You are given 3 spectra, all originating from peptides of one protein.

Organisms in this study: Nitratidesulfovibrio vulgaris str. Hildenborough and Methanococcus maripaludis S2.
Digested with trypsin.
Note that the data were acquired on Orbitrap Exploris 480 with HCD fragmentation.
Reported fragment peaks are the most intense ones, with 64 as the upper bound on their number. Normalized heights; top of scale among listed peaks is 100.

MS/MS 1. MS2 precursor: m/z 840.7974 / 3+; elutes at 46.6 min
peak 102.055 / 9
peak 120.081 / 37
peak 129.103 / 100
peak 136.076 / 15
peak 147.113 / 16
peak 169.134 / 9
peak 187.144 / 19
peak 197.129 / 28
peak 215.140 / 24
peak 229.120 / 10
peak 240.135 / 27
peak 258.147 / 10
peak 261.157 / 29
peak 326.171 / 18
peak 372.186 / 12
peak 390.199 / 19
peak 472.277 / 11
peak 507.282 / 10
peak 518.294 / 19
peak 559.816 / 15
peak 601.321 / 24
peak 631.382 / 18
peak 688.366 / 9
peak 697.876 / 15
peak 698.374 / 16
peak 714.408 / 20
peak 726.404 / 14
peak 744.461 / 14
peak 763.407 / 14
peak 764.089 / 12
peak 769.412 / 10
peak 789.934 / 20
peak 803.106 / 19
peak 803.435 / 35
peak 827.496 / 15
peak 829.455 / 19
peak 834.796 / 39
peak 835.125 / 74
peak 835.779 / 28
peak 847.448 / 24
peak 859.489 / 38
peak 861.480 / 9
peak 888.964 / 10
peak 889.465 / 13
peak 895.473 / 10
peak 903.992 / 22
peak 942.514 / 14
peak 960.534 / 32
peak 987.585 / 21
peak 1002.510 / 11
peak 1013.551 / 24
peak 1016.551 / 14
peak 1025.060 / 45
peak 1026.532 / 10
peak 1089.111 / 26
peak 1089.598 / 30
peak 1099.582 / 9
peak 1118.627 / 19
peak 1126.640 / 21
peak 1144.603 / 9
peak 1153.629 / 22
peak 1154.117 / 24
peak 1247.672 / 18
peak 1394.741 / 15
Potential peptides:
1. LTEKELIDALFEMKDILKENK - 0.99
Annotation:
peak 102.055 / 9 (immonium E)
peak 120.081 / 37 (immonium F)
peak 129.103 / 100 (y1-H2O)
peak 136.076 / 15 (?)
peak 147.113 / 16 (y1)
peak 169.134 / 9 (?)
peak 187.144 / 19 (a2)
peak 197.129 / 28 (b2-H2O)
peak 215.140 / 24 (b2)
peak 229.120 / 10 (ID internal)
peak 240.135 / 27 (EK-H2O internal)
peak 258.147 / 10 (EK internal)
peak 261.157 / 29 (y2)
peak 326.171 / 18 (b3-H2O)
peak 372.186 / 12 (y3-H2O)
peak 390.199 / 19 (y3)
peak 472.277 / 11 (b4)
peak 507.282 / 10 (b9++)
peak 518.294 / 19 (y4)
peak 559.816 / 15 (y9++)
peak 601.321 / 24 (b5)
peak 631.382 / 18 (y5)
peak 688.366 / 9 (?)
peak 697.876 / 15 (y11++)
peak 698.374 / 16 (y11++ 13C)
peak 714.408 / 20 (b6)
peak 726.404 / 14 (y18+++)
peak 744.461 / 14 (y6)
peak 763.407 / 14 (?)
peak 764.089 / 12 (?)
peak 769.412 / 10 (?)
peak 789.934 / 20 (y13++)
peak 803.106 / 19 (y20+++)
peak 803.435 / 35 (y20+++ 13C)
peak 827.496 / 15 (b7)
peak 829.455 / 19 (?)
peak 834.796 / 39 (precursor-H2O+++)
peak 835.125 / 74 (precursor-NH3+++)
peak 835.779 / 28 (?)
peak 847.448 / 24 (y14++)
peak 859.489 / 38 (y7)
peak 861.480 / 9 (?)
peak 888.964 / 10 (b15++)
peak 889.465 / 13 (b15++ 13C)
peak 895.473 / 10 (y15-NH3++)
peak 903.992 / 22 (y15++)
peak 942.514 / 14 (b8)
peak 960.534 / 32 (y16++)
peak 987.585 / 21 (y8)
peak 1002.510 / 11 (?)
peak 1013.551 / 24 (b9)
peak 1016.551 / 14 (y17-NH3++)
peak 1025.060 / 45 (y17++)
peak 1026.532 / 10 (?)
peak 1089.111 / 26 (y18++)
peak 1089.598 / 30 (?)
peak 1099.582 / 9 (?)
peak 1118.627 / 19 (y9)
peak 1126.640 / 21 (b10)
peak 1144.603 / 9 (y19-H2O++)
peak 1153.629 / 22 (y19++)
peak 1154.117 / 24 (?)
peak 1247.672 / 18 (y10)
peak 1394.741 / 15 (y11)

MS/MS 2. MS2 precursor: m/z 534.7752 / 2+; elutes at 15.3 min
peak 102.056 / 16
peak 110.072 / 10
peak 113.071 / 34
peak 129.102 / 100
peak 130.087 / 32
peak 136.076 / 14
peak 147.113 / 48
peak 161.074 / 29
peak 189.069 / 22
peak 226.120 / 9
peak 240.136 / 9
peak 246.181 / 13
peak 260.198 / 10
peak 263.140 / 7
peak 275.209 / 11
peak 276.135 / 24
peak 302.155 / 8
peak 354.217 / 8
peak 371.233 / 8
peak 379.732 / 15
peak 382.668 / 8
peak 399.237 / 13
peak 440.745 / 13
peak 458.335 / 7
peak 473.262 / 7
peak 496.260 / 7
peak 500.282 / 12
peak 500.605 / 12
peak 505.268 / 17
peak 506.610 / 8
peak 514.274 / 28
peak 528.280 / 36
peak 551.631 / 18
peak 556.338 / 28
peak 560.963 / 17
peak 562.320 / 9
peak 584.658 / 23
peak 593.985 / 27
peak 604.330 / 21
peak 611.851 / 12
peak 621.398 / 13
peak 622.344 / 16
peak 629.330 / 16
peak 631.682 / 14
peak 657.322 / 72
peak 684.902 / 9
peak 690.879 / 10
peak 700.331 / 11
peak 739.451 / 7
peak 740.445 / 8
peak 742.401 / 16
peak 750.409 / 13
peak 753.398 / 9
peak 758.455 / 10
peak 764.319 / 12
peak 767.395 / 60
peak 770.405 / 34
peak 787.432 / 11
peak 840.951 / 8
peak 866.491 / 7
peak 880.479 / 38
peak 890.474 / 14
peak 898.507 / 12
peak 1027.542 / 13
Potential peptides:
1. GMLYDDVKK - 0.99
Annotation:
peak 102.056 / 16 (?)
peak 110.072 / 10 (?)
peak 113.071 / 34 (?)
peak 129.102 / 100 (y1-H2O)
peak 130.087 / 32 (y1-NH3)
peak 136.076 / 14 (immonium Y)
peak 147.113 / 48 (y1)
peak 161.074 / 29 (a2)
peak 189.069 / 22 (b2)
peak 226.120 / 9 (?)
peak 240.136 / 9 (?)
peak 246.181 / 13 (?)
peak 260.198 / 10 (?)
peak 263.140 / 7 (?)
peak 275.209 / 11 (y2)
peak 276.135 / 24 (?)
peak 302.155 / 8 (b3)
peak 354.217 / 8 (?)
peak 371.233 / 8 (?)
peak 379.732 / 15 (?)
peak 382.668 / 8 (?)
peak 399.237 / 13 (?)
peak 440.745 / 13 (y7++)
peak 458.335 / 7 (?)
peak 473.262 / 7 (?)
peak 496.260 / 7 (?)
peak 500.282 / 12 (?)
peak 500.605 / 12 (?)
peak 505.268 / 17 (?)
peak 506.610 / 8 (?)
peak 514.274 / 28 (?)
peak 528.280 / 36 (?)
peak 551.631 / 18 (?)
peak 556.338 / 28 (?)
peak 560.963 / 17 (?)
peak 562.320 / 9 (?)
peak 584.658 / 23 (?)
peak 593.985 / 27 (?)
peak 604.330 / 21 (y5)
peak 611.851 / 12 (?)
peak 621.398 / 13 (?)
peak 622.344 / 16 (?)
peak 629.330 / 16 (?)
peak 631.682 / 14 (?)
peak 657.322 / 72 (?)
peak 684.902 / 9 (?)
peak 690.879 / 10 (?)
peak 700.331 / 11 (?)
peak 739.451 / 7 (?)
peak 740.445 / 8 (?)
peak 742.401 / 16 (?)
peak 750.409 / 13 (?)
peak 753.398 / 9 (?)
peak 758.455 / 10 (?)
peak 764.319 / 12 (?)
peak 767.395 / 60 (y6)
peak 770.405 / 34 (?)
peak 787.432 / 11 (?)
peak 840.951 / 8 (?)
peak 866.491 / 7 (?)
peak 880.479 / 38 (y7)
peak 890.474 / 14 (?)
peak 898.507 / 12 (?)
peak 1027.542 / 13 (?)
Probably co-isolated: RIEEELKEPQKHYVLVK [z=4] - 246.181 y2, 399.237 b3, 458.335 y4, 528.280 b4, 621.398 y5, 657.322 b5, 758.455 y6, 770.405 b6, 898.507 b7, 1027.542 b8

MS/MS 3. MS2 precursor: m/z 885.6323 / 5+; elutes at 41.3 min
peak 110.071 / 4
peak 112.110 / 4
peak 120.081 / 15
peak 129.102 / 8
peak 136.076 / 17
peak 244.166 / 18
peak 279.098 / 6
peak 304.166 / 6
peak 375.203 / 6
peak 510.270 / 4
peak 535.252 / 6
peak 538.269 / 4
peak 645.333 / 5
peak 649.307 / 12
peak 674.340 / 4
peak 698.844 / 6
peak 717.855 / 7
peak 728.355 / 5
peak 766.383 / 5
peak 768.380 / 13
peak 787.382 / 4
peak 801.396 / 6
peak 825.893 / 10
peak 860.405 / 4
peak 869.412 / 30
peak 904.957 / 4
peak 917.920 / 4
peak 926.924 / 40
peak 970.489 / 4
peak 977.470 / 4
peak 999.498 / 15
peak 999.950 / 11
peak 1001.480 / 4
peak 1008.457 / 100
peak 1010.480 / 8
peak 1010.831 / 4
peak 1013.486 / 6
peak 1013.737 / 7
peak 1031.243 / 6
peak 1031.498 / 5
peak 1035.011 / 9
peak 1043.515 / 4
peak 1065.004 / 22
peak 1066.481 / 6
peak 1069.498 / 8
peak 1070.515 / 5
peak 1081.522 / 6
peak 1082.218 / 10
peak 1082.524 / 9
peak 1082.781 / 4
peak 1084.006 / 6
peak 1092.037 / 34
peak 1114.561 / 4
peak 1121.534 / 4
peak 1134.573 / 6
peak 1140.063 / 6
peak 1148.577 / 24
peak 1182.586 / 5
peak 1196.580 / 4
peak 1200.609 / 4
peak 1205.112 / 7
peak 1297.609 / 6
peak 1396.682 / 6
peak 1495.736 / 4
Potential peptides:
1. VGFAYSSKNDIDVVNKAMENLIYDSDTSFSNPEKYTHPK - 0.99
Annotation:
peak 110.071 / 4 (immonium H)
peak 112.110 / 4 (?)
peak 120.081 / 15 (immonium F)
peak 129.102 / 8 (a2)
peak 136.076 / 17 (immonium Y)
peak 244.166 / 18 (y2)
peak 279.098 / 6 (YD internal)
peak 304.166 / 6 (b3)
peak 375.203 / 6 (b4)
peak 510.270 / 4 (a5)
peak 535.252 / 6 (b10++)
peak 538.269 / 4 (b5)
peak 645.333 / 5 (y5)
peak 649.307 / 12 (b12++)
peak 674.340 / 4 (y11++)
peak 698.844 / 6 (b13++)
peak 717.855 / 7 (y12++)
peak 728.355 / 5 (b20+++)
peak 766.383 / 5 (?)
peak 768.380 / 13 (y13++)
peak 787.382 / 4 (?)
peak 801.396 / 6 (?)
peak 825.893 / 10 (y14++)
peak 860.405 / 4 (y15-H2O++)
peak 869.412 / 30 (y15++)
peak 904.957 / 4 (b17++)
peak 917.920 / 4 (y16-H2O++)
peak 926.924 / 40 (y16++)
peak 970.489 / 4 (b18++)
peak 977.470 / 4 (?)
peak 999.498 / 15 (?)
peak 999.950 / 11 (y17-NH3++)
peak 1001.480 / 4 (?)
peak 1008.457 / 100 (y17++)
peak 1010.480 / 8 (?)
peak 1010.831 / 4 (?)
peak 1013.486 / 6 (?)
peak 1013.737 / 7 (?)
peak 1031.243 / 6 (?)
peak 1031.498 / 5 (?)
peak 1035.011 / 9 (b19++)
peak 1043.515 / 4 (?)
peak 1065.004 / 22 (y18++)
peak 1066.481 / 6 (?)
peak 1069.498 / 8 (b10)
peak 1070.515 / 5 (?)
peak 1081.522 / 6 (y28+++)
peak 1082.218 / 10 (?)
peak 1082.524 / 9 (?)
peak 1082.781 / 4 (?)
peak 1084.006 / 6 (?)
peak 1092.037 / 34 (b20++)
peak 1114.561 / 4 (?)
peak 1121.534 / 4 (y19++)
peak 1134.573 / 6 (?)
peak 1140.063 / 6 (b21-NH3++)
peak 1148.577 / 24 (b21++)
peak 1182.586 / 5 (b11)
peak 1196.580 / 4 (?)
peak 1200.609 / 4 (y10)
peak 1205.112 / 7 (b22++)
peak 1297.609 / 6 (b12)
peak 1396.682 / 6 (b13)
peak 1495.736 / 4 (b14)

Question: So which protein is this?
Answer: Modulator of DNA gyrase (MMP1525, Q6LX28, Methanococcus maripaludis).

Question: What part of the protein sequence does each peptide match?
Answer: VGFAYSSKNDIDVVNKAMENLIYDSDTSFSNPEKYTHPK (63-101), GMLYDDVKK (102-110), LTEKELIDALFEMKDILKENK (111-131).

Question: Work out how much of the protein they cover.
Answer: Of 420 residues, they cover 69 (16%).